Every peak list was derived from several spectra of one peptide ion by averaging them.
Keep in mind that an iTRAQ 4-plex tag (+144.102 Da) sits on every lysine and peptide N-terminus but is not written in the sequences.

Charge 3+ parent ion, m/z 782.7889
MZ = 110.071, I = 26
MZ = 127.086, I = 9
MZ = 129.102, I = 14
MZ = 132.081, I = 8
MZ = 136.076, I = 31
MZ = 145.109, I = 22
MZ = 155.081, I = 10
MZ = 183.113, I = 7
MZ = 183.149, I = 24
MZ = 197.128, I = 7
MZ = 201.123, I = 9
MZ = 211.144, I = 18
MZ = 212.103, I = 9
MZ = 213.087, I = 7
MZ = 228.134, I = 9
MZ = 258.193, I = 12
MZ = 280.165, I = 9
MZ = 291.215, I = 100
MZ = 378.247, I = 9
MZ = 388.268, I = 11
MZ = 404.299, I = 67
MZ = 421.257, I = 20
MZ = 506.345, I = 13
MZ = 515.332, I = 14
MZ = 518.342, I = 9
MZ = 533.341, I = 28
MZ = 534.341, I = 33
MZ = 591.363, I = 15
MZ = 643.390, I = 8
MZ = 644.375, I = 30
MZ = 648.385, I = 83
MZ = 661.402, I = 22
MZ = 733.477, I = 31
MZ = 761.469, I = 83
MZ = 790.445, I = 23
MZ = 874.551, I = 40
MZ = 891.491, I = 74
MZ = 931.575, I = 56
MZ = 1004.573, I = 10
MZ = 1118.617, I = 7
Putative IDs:
1. LYIGGLLGPLSNITEQELK - firm, 99%
Modifications: only the fixed ones
Elemental formula: C102[13C]6H180N24[15N]2O31
Theoretical neutral mass: 2345.3450 Da
Share of listed intensity explained: 89%
Order not fixed by the main ion series: P9-S11
Fragment annotation:
291.22  y1 +K
404.30  y2 +L
533.34  y3 +E
661.40  y4 +Q
790.45  y5 +E
891.49  y6 +T
1004.57  y7 +I
1118.62  y8 +N
258.19  b1 +L
421.26  b2 +Y
534.34  b3 +I
591.36  b4 +G
648.39  b5 +G
761.47  b6 +L
874.55  b7 +L
931.58  b8 +G
515.33  y3-H2O
643.39  y4-H2O
644.38  y4-NH3
506.35  a3
733.48  a6
127.09  int GP-CO
155.08  int GP
183.11  int LS-H2O
183.15  int PL-CO
201.12  int LS
211.14  int PL
228.13  int NI
136.08  Imm-Y
145.11  cleaved tag

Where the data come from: The sample derives from Plasmodium falciparum. Note that fragmentation was by HCD.